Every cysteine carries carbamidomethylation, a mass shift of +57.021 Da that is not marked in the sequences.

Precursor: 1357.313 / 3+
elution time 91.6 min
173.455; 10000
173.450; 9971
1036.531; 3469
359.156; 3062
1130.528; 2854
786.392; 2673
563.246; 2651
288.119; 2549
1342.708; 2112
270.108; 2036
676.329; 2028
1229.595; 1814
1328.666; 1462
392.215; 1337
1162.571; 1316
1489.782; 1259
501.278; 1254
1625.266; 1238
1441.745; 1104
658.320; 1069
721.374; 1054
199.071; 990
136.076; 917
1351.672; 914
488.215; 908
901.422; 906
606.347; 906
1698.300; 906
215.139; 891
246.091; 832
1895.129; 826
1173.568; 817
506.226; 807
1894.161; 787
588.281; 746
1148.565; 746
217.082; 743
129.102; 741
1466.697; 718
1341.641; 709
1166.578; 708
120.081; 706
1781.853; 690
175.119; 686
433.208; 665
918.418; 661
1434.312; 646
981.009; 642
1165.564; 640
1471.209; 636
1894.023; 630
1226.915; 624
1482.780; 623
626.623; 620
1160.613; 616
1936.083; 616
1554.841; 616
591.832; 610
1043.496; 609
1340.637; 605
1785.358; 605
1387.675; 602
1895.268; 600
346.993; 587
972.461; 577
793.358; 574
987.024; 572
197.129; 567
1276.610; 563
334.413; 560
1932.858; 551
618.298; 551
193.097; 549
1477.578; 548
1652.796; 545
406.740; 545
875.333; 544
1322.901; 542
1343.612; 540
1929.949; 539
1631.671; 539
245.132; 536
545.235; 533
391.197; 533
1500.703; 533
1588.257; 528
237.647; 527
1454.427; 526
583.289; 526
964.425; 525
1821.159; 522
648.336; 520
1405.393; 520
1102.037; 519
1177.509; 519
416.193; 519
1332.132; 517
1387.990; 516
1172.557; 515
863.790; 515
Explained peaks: 392.215 y4, 606.347 y6 +TI, 721.374 y7 +D, 1036.531 y10 +PAF, 1165.564 y11 +E, 583.289 y11^2, 1351.672 y13 +SV, 1466.697 y14 +D, 1652.796 y16 +SV, 1340.637 y26^2, 217.082 b2 +DT, 288.119 b3 +A, 359.156 b4 +A, 506.226 b5 +F, 563.246 b6 +G, 676.329 b7 +I, 1043.496 b10 +FGY, 1130.528 b11 +S, 129.102 y1-H2O, 1332.132 y26-NH3^2, 199.071 b2-H2O, 270.108 b3-H2O, 488.215 b5-H2O, 545.235 b6-H2O, 658.320 b7-H2O, 648.336 a7, 391.197 int. TAAF, 120.081 imm F, 136.076 imm Y, 1166.578 y11 isotope
Proposed sequence: DTAAFGIFGYSFLEENGDKINGASVDSVEPAFDTISSAK (prob. 90%)
Matched intensity: 34%; Backbone bonds with an ion: 17 of 38; Protein: Phosphate ABC transporter, periplasmic phosphate-binding protein PstS (pstS, A0AA86AQI7); Position in protein: 229-267; Species: Sulfurospirillum multivorans

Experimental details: Species listed for the study: Sulfurospirillum multivorans and Sulfurospirillum cavolei NBRC 109482. Sample details: material: cells; extract: crude extract, short SDS gel cleanup. The digest was prepared with trypsin. MS2 spectra: HCD, acquired on Orbitrap Fusion.